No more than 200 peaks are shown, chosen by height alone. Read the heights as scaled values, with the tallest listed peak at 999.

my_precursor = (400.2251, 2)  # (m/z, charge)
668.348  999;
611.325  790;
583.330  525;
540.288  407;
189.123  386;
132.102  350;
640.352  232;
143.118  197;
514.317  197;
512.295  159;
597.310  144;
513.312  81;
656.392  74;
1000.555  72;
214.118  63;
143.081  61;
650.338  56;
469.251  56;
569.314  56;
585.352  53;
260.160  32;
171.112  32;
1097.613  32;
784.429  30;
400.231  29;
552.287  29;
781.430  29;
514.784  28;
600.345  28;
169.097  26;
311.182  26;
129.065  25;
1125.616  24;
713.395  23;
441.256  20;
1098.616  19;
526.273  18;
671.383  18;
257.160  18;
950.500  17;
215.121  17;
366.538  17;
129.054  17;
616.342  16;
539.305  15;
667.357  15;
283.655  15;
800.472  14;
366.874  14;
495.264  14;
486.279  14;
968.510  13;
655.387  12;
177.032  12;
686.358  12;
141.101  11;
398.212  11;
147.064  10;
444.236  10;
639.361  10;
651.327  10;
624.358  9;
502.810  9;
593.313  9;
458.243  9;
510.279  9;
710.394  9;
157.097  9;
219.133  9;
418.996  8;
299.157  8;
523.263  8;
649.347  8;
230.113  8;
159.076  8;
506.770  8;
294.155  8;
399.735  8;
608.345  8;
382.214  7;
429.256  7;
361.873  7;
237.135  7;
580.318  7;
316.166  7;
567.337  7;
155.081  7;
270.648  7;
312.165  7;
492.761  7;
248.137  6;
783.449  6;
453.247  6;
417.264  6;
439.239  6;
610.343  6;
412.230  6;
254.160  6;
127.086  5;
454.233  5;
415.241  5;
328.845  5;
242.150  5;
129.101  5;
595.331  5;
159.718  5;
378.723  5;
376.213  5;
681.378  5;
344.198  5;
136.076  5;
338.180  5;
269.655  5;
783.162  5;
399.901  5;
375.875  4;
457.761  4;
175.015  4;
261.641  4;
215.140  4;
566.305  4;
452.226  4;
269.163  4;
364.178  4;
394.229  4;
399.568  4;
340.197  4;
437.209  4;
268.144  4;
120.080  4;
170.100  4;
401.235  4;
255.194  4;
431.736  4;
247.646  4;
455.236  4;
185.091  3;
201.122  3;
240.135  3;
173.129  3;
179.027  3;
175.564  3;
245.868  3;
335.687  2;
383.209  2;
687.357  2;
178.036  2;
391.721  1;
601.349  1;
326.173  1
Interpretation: GPRSAAAGL
Confidence in the match: 99%
Formula: C33H58N12O11
Monoisotopic mass: 798.4348 Da
Share of listed intensity explained: 70%
Backbone bonds with an ion: 7 of 8
Measured neutral mass: 798.436 Da
Peak identities: 132.102 y1+ | 189.123 y2+ | 260.160 y3+ | 155.081 b2+ | 311.182 b3+ | 398.212 b4+ | 469.251 b5+ | 540.288 b6+ | 270.648 b6++ | 611.325 b7+ | 668.348 b8+ | 171.112 y2-H2O+ | 242.150 y3-H2O+ | 294.155 b3-NH3+ | 452.226 b5-NH3+ | 523.263 b6-NH3+ | 261.641 b6-H2O++ | 593.313 b7-H2O+ | 650.338 b8-H2O+ | 127.086 a2+ | 441.256 a5+ | 512.295 a6+ | 583.330 a7+ | 640.352 a8+ | 129.065 internal AG | 143.081 internal AA | 159.076 internal SA | 214.118 internal AAA | 230.113 internal SAA | 254.160 internal PR | 412.230 internal PRSA | 215.121 internal AAA 13C

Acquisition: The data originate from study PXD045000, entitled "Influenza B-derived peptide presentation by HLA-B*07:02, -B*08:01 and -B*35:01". The specimen is from Homo sapiens. Conditions of this sample: strain: C1R.B*07:02; material: B-lymphoblastoid cells; genotype: transfected with HLA-B*07:02; treatment: uninfected; extract: HLA class I peptides immunopurified with W6/32 antibody; fraction: pool 8. No protease step here; the peptides were measured undigested. The peptides were measured on Q Exactive.